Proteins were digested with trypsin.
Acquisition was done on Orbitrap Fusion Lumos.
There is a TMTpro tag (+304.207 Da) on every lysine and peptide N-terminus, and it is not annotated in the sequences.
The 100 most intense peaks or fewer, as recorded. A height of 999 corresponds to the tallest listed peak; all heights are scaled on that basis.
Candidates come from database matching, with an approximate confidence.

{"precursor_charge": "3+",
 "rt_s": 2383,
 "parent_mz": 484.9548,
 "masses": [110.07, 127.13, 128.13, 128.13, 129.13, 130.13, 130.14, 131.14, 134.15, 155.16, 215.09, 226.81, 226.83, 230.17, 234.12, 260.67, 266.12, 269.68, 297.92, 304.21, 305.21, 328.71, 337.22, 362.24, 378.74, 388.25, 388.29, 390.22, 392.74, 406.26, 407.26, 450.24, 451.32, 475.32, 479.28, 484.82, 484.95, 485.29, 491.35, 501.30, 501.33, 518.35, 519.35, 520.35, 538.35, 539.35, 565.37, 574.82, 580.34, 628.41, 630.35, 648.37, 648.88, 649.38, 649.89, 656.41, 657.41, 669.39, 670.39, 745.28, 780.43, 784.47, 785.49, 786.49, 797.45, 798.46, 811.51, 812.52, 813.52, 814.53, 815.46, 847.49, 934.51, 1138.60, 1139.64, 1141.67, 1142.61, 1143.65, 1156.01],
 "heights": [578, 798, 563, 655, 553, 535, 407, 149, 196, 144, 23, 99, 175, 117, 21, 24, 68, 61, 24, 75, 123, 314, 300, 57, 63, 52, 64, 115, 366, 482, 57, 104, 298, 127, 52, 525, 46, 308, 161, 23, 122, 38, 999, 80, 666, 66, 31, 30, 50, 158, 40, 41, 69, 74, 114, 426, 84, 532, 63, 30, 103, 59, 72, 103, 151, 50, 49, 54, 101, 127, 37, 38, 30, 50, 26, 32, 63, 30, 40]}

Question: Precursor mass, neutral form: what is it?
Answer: Neutral mass = 3 × (m/z − 1.00728) = 1451.843 Da.

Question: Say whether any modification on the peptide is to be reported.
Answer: The answer is no.

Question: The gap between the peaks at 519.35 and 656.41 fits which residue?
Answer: The gap is 137.06, which matches histidine (H), residue mass 137.06.

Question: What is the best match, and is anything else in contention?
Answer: TIHQMSK
Probability correct: 99%

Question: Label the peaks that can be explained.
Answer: b2 (519.35); reporter (127.13); y2 (538.35); reporter (128.13); immonium H (110.07); reporter (128.13); reporter (129.13); reporter (130.13); y3 (669.39); b1 (406.26); b3 (656.41); reporter (130.14); b4++ (392.74); b3++ (328.71); y1 (451.32); reporter (134.15); a2 (491.35); a3 (628.41); y4 (797.45); reporter (131.14); intact tag (305.21); b2-H2O (501.33); y4-H2O++ (390.22); y4-NH3 (780.43); b3 13C (657.41); b2 13C (520.35); int(HQ) (266.12); y2 13C (539.35); y3 13C (670.39); y2++ (269.68); b4 (784.47); b1 13C (407.26); p-NH3+++ (479.28); y4 13C (798.46); p+++ (484.95); y5 (934.51); y2-H2O++ (260.67)

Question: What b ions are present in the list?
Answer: b1, b2, b3 and b4.

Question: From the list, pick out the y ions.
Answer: y1, y2, y3, y4 and y5.

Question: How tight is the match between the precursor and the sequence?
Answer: The theoretical value, m/z 484.9545, yields a relative error of +0.7 ppm.